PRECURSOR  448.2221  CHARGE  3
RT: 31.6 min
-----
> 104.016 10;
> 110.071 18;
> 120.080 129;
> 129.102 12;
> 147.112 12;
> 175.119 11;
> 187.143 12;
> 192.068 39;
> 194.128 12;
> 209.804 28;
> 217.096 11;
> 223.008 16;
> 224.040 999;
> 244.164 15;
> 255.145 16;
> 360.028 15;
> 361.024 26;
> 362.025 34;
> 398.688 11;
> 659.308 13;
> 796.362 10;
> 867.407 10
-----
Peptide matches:
1. FNTLAHWDNPK [90%]
Monoisotopic mass: 1341.6466 Da
Error: -1.6 ppm
Intensity explained: 15%
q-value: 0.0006
Observed mass: 1341.644 Da
Identified fragments: 147.112 y1; 244.164 y2; 659.308 y5; 398.688 y6^2; 867.407 y7; 129.102 y1-H2O; 110.071 H immonium; 120.080 F immonium

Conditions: The digest was prepared with trypsin. MS instrument: Q Exactive HF.